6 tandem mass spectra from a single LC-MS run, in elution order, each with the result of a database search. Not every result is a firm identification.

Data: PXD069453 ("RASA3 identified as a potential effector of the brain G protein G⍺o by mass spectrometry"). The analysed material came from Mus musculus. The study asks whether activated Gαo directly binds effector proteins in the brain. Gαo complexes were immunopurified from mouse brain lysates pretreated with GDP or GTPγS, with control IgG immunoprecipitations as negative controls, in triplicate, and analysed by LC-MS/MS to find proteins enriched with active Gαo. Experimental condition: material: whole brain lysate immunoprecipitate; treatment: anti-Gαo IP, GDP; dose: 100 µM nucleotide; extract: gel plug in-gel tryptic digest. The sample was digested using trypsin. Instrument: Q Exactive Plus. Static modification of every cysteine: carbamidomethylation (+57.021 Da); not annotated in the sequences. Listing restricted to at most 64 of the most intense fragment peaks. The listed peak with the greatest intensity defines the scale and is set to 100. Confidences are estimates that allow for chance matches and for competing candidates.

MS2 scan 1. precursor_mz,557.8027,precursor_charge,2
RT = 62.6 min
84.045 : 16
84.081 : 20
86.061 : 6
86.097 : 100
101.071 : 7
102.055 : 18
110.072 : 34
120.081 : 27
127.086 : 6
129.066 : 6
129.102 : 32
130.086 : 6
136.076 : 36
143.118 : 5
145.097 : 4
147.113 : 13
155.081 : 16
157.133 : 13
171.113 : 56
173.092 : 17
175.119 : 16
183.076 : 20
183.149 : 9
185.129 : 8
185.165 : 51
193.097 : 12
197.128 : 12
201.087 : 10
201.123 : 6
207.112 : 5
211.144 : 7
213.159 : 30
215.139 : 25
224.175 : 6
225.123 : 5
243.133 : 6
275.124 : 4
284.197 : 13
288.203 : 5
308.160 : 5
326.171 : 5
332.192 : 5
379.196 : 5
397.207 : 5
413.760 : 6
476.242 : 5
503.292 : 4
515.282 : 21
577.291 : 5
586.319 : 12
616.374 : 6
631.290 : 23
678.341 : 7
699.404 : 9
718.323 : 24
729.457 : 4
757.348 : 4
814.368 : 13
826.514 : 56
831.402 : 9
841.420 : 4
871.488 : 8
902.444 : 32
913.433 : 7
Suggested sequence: VLAISPEEQ(deam)K
Estimated confidence: good, 95%
Mods: deamidation on Q9 | Calculated monoisotopic mass: 1113.5918 Da | Source protein: Unconventional myosin-XVIIIa (Myo18a, Q9JMH9) | Observed mass: 1113.591 Da | Order taken from the database: V1-L2, P6-Q9
Labelled peaks: {"84.045": "imm(E-18)", "84.081": "imm(K-17)", "86.097": "imm(L/I)", "102.055": "imm(E)", "129.102": "y1-18", "130.086": "y1-17", "147.113": "y1", "185.165": "a2", "213.159": "b2", "284.197": "b3", "631.290": "y5", "718.323": "y6", "831.402": "y7", "902.444": "y8"}

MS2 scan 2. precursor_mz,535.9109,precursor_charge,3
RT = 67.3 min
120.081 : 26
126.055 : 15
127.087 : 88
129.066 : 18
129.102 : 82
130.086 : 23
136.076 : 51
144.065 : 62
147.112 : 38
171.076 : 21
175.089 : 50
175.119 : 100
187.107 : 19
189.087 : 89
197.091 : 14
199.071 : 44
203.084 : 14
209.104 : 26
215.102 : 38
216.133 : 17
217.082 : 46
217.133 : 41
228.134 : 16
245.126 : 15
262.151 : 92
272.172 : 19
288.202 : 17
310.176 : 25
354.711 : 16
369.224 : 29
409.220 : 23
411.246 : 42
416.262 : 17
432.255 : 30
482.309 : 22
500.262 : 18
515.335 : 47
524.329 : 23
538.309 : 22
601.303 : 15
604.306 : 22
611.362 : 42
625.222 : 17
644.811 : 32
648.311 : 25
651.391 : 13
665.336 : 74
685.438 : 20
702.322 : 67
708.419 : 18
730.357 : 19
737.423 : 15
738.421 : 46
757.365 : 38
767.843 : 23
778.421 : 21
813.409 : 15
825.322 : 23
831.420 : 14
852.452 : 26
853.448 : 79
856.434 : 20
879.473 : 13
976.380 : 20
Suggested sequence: AMDTLGVEYGDKER with a sodium ion in place of a proton (+21.982 Da) (unlocalised)
Estimated confidence: tentative, 40%
Observed mass: 1604.711 Da
Labelled peaks: {"136.076": "imm(Y)", "175.089": "a2", "175.119": "y1", "203.084": "b2", "432.255": "y3", "604.306": "y5", "644.811": "y11^2", "702.322": "y12^2", "767.843": "y13^2"}

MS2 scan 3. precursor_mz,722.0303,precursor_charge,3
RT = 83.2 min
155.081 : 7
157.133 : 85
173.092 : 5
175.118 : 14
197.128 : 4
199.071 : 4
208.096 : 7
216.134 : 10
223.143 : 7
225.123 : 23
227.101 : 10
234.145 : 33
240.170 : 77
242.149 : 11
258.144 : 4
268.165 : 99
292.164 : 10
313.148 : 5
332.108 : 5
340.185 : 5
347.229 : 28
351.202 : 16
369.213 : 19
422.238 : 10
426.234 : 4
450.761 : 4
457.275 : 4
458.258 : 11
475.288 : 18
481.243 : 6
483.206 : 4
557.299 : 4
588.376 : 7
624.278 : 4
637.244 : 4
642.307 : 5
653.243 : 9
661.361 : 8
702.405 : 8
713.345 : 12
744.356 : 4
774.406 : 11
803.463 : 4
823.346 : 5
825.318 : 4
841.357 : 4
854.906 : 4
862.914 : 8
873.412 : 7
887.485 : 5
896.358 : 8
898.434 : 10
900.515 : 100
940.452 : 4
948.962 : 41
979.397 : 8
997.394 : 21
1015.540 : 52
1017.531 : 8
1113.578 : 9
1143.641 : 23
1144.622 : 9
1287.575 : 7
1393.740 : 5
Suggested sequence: (+26)-LQTASDESYKDPTNIQLSK
Estimated confidence: good, 85%
Mods: an acetaldehyde adduct on the N-terminus | Calculated monoisotopic mass: 2163.0695 Da | Source protein: Spectrin alpha chain, non-erythrocytic 1 (Sptan1, A3KGU9) | Observed mass: 2163.069 Da | Order taken from the database: L1-Q2, S5-D6, S8-Y9, T13-N14, S18-K19
Labelled peaks: {"155.081": "TA-18 internal", "173.092": "TA internal", "216.134": "y2-18", "234.145": "y2", "240.170": "a2", "242.149": "IQ internal", "268.165": "b2", "292.164": "YK internal", "313.148": "PTN internal", "332.108": "SDE internal", "347.229": "y3", "351.202": "b3-18", "369.213": "b3", "422.238": "b4-18", "426.234": "PTNI internal", "450.761": "y8^2", "457.275": "y4-18", "458.258": "y4-17", "475.288": "y4", "588.376": "y5", "624.278": "b11-17^2", "642.307": "b6", "803.463": "y7", "841.357": "b8-17", "862.914": "y15^2", "898.434": "y16^2", "900.515": "y8", "940.452": "y17-17^2", "948.962": "y17^2", "1015.540": "y9", "1143.641": "y10", "1393.740": "y12"}

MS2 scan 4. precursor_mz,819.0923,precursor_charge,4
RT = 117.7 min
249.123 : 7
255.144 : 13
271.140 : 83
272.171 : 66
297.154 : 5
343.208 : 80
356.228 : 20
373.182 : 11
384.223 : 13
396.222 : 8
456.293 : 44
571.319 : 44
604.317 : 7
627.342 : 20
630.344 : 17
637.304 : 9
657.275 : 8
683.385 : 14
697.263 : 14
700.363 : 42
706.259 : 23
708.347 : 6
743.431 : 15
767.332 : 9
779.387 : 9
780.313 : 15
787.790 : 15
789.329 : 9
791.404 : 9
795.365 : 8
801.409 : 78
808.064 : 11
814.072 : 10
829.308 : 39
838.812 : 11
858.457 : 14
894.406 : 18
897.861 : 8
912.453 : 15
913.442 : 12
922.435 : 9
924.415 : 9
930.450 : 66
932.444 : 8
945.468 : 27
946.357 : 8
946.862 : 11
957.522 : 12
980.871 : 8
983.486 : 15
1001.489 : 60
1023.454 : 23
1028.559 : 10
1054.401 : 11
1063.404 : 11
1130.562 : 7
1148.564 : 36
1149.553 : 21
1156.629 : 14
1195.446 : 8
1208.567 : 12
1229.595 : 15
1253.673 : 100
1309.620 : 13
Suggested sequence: RTDS(ph)THSSNESEYTFSSEFAETEDIAPR
Estimated confidence: speculative, 30%
Other candidates: RTDSTHSS(ph)NESEYTFSSEFAETEDIAPR (speculative, 25%); RTDSTHS(ph)SNESEYTFSSEFAETEDIAPR (speculative, 25%); RTDST(ph)HSSNESEYTFSSEFAETEDIAPR (speculative, 10%)
The doubt is over which residue is modified.
Source protein: Unconventional myosin-Va (Myo5a, Q99104) | Observed mass: 3272.340 Da
Labelled peaks for the leading candidate: {"249.123": "TF internal", "255.144": "y2-17", "272.171": "y2", "343.208": "y3", "373.182": "b3", "456.293": "y4", "571.319": "y5", "657.275": "b12-98^2", "700.363": "y6", "706.259": "b12^2", "787.790": "b13^2", "789.329": "b14-98^2", "801.409": "y7", "829.308": "b14-18^2", "930.450": "y8", "946.357": "b16-18^2", "946.862": "b16-18^2 M+1", "983.486": "y9-18", "1001.489": "y9", "1054.401": "b18-18^2", "1063.404": "b18^2", "1148.564": "y10", "1195.446": "b10"}

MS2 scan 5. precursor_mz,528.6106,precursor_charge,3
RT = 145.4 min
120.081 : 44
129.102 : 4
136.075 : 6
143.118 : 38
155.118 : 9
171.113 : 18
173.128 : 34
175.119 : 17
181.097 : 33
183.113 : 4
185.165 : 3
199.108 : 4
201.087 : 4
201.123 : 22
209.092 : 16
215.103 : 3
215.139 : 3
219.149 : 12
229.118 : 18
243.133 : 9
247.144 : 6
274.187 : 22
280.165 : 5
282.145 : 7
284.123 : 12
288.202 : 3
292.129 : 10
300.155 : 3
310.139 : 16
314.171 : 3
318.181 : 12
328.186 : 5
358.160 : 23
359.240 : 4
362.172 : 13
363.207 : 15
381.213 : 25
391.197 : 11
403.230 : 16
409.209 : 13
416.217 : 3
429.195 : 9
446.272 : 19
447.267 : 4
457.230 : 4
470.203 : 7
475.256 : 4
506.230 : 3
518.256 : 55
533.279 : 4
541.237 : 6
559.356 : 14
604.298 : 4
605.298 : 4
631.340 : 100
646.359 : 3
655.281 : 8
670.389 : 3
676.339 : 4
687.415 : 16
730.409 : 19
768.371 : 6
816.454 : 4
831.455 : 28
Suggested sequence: (+26)-EQWANLEQLSAIR
Estimated confidence: tentative, 40%
Observed mass: 1582.810 Da
Labelled peaks: {"175.119": "y1", "284.123": "b2", "288.202": "y2", "359.240": "y3", "446.272": "y4", "470.203": "b3", "541.237": "b4", "559.356": "y5", "655.281": "b5", "670.389": "y6-17", "687.415": "y6", "768.371": "b6", "816.454": "y7"}

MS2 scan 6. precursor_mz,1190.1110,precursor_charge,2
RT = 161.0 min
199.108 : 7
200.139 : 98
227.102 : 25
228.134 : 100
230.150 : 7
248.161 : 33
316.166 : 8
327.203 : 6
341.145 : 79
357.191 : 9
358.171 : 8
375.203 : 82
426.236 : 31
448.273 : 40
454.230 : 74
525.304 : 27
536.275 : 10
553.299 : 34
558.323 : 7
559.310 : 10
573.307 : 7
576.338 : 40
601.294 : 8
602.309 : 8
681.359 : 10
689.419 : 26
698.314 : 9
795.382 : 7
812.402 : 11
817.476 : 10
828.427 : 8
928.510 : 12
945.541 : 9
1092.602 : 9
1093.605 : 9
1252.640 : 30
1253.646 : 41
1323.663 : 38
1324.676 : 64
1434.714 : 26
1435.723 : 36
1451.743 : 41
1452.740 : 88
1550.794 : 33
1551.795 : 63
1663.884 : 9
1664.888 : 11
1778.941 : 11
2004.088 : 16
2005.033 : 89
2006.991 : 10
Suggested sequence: NLFPENLVQACFQQIQTVTK via the M+1 peak
Estimated confidence: good, 85%
Mods: only the fixed ones | Calculated monoisotopic mass: 2377.2100 Da | Source protein: Excitatory amino acid transporter 2 (Slc1a2, P43006) | Observed mass: 2378.207 Da (M+1 peak) | Order taken from the database: N1-L2, P4-E5, T17-V18, T19-K20
Labelled peaks: {"199.108": "PE-28 internal", "200.139": "a2", "227.102": "PE internal", "228.134": "b2", "230.150": "y2-18", "248.161": "y2", "327.203": "NLV internal", "341.145": "PEN internal", "357.191": "b3-18", "358.171": "b3-17", "375.203": "b3", "448.273": "y4", "454.230": "PENL internal", "553.299": "PENLV internal", "558.323": "y5-18", "559.310": "y5-17", "573.307": "a5", "576.338": "y5", "601.294": "b5", "681.359": "PENLVQ internal", "689.419": "y6", "698.314": "b6-17", "817.476": "y7", "828.427": "b7", "928.510": "y8-17", "945.541": "y8", "1092.602": "y9", "1093.605": "y9 M+1", "1252.640": "y10", "1253.646": "y10 M+1", "1323.663": "y11", "1324.676": "y11 M+1", "1434.714": "y12-17", "1435.723": "y12-17 M+1", "1451.743": "y12", "1452.740": "y12 M+1", "1550.794": "y13", "1551.795": "y13 M+1", "1663.884": "y14", "1664.888": "y14 M+1"}